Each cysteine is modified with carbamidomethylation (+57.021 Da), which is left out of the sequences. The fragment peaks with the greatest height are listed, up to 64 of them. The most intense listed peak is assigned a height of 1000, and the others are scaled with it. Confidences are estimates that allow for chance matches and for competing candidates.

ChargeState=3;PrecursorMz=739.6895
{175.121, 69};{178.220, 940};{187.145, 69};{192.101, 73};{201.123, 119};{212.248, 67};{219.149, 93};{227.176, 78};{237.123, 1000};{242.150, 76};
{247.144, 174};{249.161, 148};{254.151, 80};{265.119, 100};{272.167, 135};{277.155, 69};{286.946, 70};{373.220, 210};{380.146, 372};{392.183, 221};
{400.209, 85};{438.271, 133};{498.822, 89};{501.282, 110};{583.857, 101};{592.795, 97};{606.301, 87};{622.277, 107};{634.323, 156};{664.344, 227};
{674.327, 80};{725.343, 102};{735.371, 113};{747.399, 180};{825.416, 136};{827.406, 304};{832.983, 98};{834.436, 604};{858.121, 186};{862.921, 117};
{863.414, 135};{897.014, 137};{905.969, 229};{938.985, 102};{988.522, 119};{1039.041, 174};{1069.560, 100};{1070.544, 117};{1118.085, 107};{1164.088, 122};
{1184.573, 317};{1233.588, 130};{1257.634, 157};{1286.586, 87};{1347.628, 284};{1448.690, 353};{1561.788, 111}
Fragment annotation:
m/z 175.121: y1+ +R
m/z 272.167: y2+ +P
m/z 373.220: y3+ +T
m/z 501.282: y4+ +Q
m/z 664.344: y5+ +Y
m/z 827.406: y6+ +Y
m/z 1069.560: y7+ +K[GG]
m/z 1184.573: y8+ +D
m/z 592.795: y8++
m/z 1347.628: y9+ +Y
m/z 674.327: y9++
m/z 1448.690: y10+ +T
m/z 1561.788: y11+ +I
m/z 862.921: y12++ +Y
m/z 265.119: b2+ +TY
m/z 380.146: b3+ +D
m/z 237.123: a2+
m/z 392.183: int(YDL)
Assignment: TYDLYITYDK[GG]YYQTPR (confidence 99%)
Chemical formula: C103H145N23O32 | Calculated monoisotopic mass: 2216.0426 Da | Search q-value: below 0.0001 | Residues whose order the peaks leave open: T1-Y2

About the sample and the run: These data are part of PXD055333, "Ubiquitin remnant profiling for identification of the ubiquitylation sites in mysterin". The sample was taken from Homo sapiens. Conditions of this sample: strain: HEK293T; material: cells; genotype: mysterin RZ finger mutant (H4509A) overexpression; extract: K-ε-GG ubiquitin remnant peptide enrichment. Peptides were produced with trypsin as the protease. Recorded with HCD fragmentation (instrument: Orbitrap Fusion Lumos).